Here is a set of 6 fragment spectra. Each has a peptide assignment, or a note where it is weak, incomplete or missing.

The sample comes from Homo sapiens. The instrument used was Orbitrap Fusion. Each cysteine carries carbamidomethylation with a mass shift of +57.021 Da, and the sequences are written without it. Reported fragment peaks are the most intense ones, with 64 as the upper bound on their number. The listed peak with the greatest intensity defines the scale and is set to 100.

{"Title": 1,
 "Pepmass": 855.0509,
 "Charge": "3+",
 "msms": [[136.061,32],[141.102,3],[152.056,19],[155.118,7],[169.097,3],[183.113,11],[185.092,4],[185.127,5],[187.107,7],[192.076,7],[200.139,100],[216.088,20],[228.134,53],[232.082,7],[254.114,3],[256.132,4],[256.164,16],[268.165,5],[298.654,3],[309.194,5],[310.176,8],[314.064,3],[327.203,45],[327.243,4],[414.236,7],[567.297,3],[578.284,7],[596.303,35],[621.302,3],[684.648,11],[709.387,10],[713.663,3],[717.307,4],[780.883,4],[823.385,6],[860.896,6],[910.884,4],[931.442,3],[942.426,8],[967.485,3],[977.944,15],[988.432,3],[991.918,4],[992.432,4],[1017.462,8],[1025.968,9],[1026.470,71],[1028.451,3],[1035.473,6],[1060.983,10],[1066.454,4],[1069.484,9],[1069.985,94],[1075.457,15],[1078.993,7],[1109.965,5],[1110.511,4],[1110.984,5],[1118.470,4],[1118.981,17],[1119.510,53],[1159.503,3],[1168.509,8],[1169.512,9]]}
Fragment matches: 185.127 = y1 +R(+10), 256.164 = y2 +A, 596.303 = y6, 298.654 = y6^2+, 709.387 = y7 +I, 567.297 = y10^2+ +R(+10)EE, 1075.457 = y18^2+, 1118.981 = y19^2+ +S, 1168.509 = y20^2+ +V, 228.134 = b2 +NL, 327.203 = b3 +V, 414.236 = b4 +S, 780.883 = y14-H3PO4^2+, 860.896 = y15-H3PO4^2+, 942.426 = y16-H3PO4^2+, 977.944 = y17-H3PO4^2+, 1026.470 = y18-H3PO4^2+, 1066.454 = y18-H2O^2+, 1069.985 = y19-H3PO4^2+, 1109.965 = y19-H2O^2+, 1159.503 = y20-H2O^2+, 309.194 = b3-H2O, 310.176 = b3-NH3, 200.139 = a2, 141.102 = internal-PA-CO, 169.097 = internal-PA, 185.092 = internal-SP, 187.107 = internal-VS, 256.132 = internal-SPA, 268.165 = internal-IPG
First choice: NLVSPAYCTQES(ph)R(+10)EEIPGGEAR(+10) (prob. 0.75); NLVSPAYCT(ph)QESR(+10)EEIPGGEAR(+10) (prob. 0.20)
The doubt is over which residue is modified.
Species: Homo sapiens | Neutral mass: 2562.131 Da

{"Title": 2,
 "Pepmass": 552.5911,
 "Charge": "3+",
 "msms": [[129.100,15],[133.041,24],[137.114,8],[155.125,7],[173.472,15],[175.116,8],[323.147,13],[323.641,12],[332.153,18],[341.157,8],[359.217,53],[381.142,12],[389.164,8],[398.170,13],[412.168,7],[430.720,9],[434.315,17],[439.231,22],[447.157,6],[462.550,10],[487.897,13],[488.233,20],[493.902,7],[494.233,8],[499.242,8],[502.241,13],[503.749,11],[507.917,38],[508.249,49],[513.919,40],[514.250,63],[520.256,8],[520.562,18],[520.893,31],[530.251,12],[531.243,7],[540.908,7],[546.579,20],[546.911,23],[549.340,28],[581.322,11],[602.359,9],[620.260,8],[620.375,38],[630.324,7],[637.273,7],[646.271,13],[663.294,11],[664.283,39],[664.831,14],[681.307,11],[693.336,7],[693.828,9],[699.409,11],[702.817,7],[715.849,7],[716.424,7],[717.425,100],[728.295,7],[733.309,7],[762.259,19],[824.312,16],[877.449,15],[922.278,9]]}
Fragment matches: 155.125 = y1 +K(+8), 434.315 = y3 +R(+10)L, 549.340 = y4 +D, 620.375 = y5 +A, 717.425 = y6 +P, 359.217 = y6^2+, 877.449 = y7 +C, 439.231 = y7^2+, 630.324 = y10^2+ +R(+10)TD, 137.114 = y1-H2O, 602.359 = y5-H2O, 699.409 = y6-H2O, 430.720 = y7-NH3^2+, 488.233 = y8-NH3^2+, 664.831 = y11-H3PO4^2+, 681.307 = b6-H3PO4, 762.259 = b6-NH3, 341.157 = b6-H3PO4^2+, 381.142 = b6-H2O^2+, 922.278 = b7-NH3, 546.579 = p-H2O^3+, 546.911 = p-NH3^3+, 133.041 = imm C(cam)
First choice: QTS(ph)R(+10)TDCPADR(+10)LK(+8) (prob. 0.90); QTSR(+10)T(ph)DCPADR(+10)LK(+8) (prob. 0.05)
The doubt is over which residue is modified.
Bond coverage: 7 of 12 | Species: Homo sapiens | Neutral mass: 1654.751 Da

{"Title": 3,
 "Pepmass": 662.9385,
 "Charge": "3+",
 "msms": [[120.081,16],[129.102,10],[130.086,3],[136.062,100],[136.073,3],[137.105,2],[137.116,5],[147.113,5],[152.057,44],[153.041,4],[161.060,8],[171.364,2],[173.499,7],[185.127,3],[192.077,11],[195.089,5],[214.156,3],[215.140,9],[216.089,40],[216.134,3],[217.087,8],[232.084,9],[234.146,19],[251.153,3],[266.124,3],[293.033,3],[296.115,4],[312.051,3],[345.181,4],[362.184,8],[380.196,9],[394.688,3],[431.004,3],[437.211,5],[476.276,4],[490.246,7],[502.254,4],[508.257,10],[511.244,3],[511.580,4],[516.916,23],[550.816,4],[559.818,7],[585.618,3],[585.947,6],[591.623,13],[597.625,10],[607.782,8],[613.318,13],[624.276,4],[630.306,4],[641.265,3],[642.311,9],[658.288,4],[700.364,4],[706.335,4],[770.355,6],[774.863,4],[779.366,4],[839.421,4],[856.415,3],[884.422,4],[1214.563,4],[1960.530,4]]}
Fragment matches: 147.113 = y1 +K, 234.146 = y2 +S, 476.276 = y4 +LE, 613.318 = y5 +H, 700.364 = y6 +S, 380.196 = b3 +EIH, 437.211 = b4 +G, 508.257 = b5 +A, 129.102 = y1-H2O, 130.086 = y1-NH3, 216.134 = y2-H2O, 345.181 = y3-H2O, 770.355 = y7-NH3, 856.415 = y8-H3PO4, 502.254 = y9-H3PO4^2+, 362.184 = b3-H2O, 490.246 = b5-H2O, 394.688 = b8-H3PO4^2+, 215.140 = a2, 266.124 = internal-HGA, 120.081 = imm F
First choice: EIHGAPS(ph)NFS(ph)SSHLESK (prob. 0.55); EIHGAPS(ph)NFSS(ph)SHLESK (prob. 0.40)
The doubt is over which residue is modified.
Species: Homo sapiens | Neutral mass: 1985.794 Da

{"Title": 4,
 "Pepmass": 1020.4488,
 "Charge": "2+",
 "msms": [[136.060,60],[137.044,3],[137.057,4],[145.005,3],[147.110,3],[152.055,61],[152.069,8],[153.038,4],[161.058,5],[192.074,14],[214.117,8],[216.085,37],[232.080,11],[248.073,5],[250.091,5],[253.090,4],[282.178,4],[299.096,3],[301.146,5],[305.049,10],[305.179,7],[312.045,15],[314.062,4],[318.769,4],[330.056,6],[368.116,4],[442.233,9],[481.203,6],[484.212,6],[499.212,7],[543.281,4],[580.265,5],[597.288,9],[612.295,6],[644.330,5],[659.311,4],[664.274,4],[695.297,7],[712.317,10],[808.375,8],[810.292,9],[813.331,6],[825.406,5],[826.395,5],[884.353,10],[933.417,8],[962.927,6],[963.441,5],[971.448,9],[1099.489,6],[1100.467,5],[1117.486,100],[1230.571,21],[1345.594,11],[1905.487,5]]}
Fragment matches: 147.110 = y1 +K, 305.179 = y3 +AS, 442.233 = y4 +H, 543.281 = y5 +T, 644.330 = y6 +T, 933.417 = y9 +SSD, 1117.486 = y11 +PS, 1230.571 = y12 +L, 1345.594 = y13 +D, 813.331 = y15^2+ +S(ph)L, 214.117 = b2 +VN, 301.146 = b3 +S, 810.292 = b7, 1099.489 = y11-H2O, 1100.467 = y11-NH3, 484.212 = b5-H3PO4, 597.288 = b6-H3PO4, 712.317 = b7-H3PO4, 825.406 = b8-H3PO4, 971.448 = p-H3PO4^2+
First choice: VNSNS(ph)LDLPSSSDTTHASK (prob. 0.95)
Bond coverage: 12 of 18 | Species: Homo sapiens | Neutral mass: 2038.883 Da

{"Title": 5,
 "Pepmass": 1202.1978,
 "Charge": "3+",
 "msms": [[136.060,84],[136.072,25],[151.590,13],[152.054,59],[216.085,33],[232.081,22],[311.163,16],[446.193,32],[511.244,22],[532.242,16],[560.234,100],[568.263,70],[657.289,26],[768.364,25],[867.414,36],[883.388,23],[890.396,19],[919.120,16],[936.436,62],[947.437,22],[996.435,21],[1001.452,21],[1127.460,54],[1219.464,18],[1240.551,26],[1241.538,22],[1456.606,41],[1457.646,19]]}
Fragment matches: none made
First choice: unassigned
Neutral mass: 3603.572 Da

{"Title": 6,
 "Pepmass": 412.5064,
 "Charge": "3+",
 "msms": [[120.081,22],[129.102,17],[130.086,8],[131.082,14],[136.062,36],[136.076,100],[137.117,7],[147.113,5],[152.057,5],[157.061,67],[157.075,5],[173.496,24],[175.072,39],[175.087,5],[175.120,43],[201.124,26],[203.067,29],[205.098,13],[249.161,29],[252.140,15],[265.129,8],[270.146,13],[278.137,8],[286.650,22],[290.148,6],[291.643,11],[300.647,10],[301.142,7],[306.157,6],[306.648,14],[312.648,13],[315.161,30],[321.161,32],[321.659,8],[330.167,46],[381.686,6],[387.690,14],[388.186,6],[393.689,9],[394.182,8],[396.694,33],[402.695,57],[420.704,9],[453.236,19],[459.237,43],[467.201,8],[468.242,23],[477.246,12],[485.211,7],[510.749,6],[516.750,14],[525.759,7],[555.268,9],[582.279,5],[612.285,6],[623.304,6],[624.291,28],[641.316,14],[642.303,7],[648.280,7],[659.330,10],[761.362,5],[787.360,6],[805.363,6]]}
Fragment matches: 175.120 = y1 +R, 290.148 = y2 +D, 252.140 = y4^2+ +GR, 203.067 = b2 +SD, 286.650 = y5-H3PO4^2+, 659.330 = y6-H3PO4, 330.167 = y6-H3PO4^2+, 468.242 = y8-H3PO4^2+, 525.759 = y9-H3PO4^2+, 175.072 = a2, 136.076 = imm Y
First choice: SDLYSS(ph)GRDR (prob. 0.85); SDLYS(ph)SGRDR (prob. 0.15)
The doubt is over which residue is modified.
Bond coverage: 4 of 9 | Species: Homo sapiens | Neutral mass: 1234.497 Da